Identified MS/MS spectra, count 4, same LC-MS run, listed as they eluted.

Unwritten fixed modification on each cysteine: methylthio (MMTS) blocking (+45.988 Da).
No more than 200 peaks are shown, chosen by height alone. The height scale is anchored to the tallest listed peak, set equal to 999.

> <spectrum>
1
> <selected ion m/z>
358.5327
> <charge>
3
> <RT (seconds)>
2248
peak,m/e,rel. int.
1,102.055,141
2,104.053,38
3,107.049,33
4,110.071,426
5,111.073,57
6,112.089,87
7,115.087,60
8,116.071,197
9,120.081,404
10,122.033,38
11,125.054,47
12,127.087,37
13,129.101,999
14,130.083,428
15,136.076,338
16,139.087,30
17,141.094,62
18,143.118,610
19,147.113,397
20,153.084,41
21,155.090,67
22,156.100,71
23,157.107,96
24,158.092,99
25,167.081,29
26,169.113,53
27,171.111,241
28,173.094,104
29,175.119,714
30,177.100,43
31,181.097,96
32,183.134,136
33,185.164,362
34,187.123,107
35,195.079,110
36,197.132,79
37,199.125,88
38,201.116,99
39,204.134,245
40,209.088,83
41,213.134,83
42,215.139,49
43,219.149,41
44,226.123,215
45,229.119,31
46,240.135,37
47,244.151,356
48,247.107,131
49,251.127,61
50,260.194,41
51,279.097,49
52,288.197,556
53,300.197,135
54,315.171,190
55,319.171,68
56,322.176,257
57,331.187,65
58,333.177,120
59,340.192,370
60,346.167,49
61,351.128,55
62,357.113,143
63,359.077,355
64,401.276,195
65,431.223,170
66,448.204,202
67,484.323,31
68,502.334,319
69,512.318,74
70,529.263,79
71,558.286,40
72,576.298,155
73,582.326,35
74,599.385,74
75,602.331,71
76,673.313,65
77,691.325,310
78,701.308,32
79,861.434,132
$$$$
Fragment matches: 102.055 = imm(E), 129.101 = y1-H2O, 147.113 = y1, 185.164 = a2, 204.134 = y2, 333.177 = y3, 346.167 = y6++, 431.223 = y8++, 448.204 = y4, 558.286 = y5-H2O, 576.298 = y5, 673.313 = y6-H2O, 691.325 = y6, 861.434 = y8
Rank 1: VLGLDKDEGK
P(correct): 99%
Close rivals: none
Share of listed intensity explained: 26%

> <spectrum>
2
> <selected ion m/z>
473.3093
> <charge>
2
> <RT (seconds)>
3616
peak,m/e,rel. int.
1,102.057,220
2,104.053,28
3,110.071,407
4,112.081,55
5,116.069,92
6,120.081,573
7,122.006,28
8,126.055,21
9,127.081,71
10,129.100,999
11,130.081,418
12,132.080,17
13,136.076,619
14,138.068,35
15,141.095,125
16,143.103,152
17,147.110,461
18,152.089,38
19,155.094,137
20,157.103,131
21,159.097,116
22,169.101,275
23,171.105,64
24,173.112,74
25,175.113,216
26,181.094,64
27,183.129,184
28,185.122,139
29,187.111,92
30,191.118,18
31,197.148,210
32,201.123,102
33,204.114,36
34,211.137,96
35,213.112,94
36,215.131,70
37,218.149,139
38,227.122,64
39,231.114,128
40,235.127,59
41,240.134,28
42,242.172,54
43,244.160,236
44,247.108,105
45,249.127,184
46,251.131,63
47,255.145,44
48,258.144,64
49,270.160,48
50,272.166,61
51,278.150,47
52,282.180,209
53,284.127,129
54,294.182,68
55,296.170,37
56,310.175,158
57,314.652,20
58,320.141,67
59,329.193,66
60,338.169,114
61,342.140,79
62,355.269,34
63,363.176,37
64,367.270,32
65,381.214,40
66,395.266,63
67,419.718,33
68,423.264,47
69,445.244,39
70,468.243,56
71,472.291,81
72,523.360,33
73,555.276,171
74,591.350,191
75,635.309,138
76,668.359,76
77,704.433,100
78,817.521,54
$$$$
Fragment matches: 136.076 = imm(Y), 218.149 = b4-NH3++, 310.175 = y2, 355.269 = b3, 423.264 = y3, 523.360 = b5, 591.350 = y5, 704.433 = y6, 817.521 = y7
Rank 1: KLLPAIYK
P(correct): 90%
Close rivals: none
Share of listed intensity explained: 14%

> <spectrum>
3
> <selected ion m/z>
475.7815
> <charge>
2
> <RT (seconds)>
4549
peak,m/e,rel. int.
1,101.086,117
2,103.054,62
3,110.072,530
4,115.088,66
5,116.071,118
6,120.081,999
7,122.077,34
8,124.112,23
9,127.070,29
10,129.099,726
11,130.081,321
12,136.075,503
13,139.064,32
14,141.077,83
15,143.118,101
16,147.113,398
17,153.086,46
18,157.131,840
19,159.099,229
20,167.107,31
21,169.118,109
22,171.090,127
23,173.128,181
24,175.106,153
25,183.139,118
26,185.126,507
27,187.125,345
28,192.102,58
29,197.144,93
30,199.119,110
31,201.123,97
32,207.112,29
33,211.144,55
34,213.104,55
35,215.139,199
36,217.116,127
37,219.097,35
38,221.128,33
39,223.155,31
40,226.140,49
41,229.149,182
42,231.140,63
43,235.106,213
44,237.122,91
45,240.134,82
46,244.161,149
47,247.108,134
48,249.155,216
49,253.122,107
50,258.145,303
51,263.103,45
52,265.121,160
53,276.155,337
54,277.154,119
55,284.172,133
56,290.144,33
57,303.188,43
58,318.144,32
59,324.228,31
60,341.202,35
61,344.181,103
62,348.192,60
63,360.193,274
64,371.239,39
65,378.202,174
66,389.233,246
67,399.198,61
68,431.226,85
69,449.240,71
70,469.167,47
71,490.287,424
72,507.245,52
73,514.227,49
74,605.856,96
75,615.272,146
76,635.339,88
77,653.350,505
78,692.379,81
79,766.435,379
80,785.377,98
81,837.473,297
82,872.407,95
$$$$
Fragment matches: 136.075 = imm(Y), 147.113 = y1, 157.131 = a2, 185.126 = b2, 258.145 = y2-H2O, 276.155 = y2, 344.181 = internal-TLE, 348.192 = internal-AIY, 360.193 = internal-IYT-H2O, 378.202 = internal-IYT, 449.240 = internal-AIYT, 490.287 = y4, 507.245 = internal-YTLE, 635.339 = y5-H2O, 653.350 = y5, 766.435 = y6, 837.473 = y7
Rank 1: LAIYTLEK
P(correct): 99%
Close rivals: none
Share of listed intensity explained: 39%

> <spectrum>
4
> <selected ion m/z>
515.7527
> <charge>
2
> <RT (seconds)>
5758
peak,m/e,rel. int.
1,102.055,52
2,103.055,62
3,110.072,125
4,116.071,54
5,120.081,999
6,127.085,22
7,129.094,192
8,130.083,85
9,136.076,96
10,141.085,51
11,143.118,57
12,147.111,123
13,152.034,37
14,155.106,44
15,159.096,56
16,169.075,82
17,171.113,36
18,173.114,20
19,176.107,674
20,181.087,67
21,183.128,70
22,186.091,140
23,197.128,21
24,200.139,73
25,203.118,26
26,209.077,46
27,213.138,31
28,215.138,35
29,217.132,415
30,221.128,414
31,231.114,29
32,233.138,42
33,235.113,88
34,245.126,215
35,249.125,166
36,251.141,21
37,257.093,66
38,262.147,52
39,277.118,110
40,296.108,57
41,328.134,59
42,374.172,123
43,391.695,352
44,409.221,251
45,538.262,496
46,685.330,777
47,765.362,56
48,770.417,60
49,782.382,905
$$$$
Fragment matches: 102.055 = imm(E), 120.081 = imm(F), 221.128 = a2, 231.114 = b2-H2O, 245.126 = y2-NH3, 249.125 = b2, 277.118 = internal-FE, 374.172 = internal-PFE, 391.695 = y6++, 409.221 = y3, 538.262 = y4, 685.330 = y5, 765.362 = y6-NH3, 782.382 = y6
Rank 1: FTPFEFSR
P(correct): 99%
Close rivals: none
Share of listed intensity explained: 61%

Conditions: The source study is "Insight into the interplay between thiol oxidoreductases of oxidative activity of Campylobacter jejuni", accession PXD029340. Sample from Campylobacter jejuni subsp. jejuni 81116. The peptides come from proteins digested with trypsin. The instrument used was Q Exactive.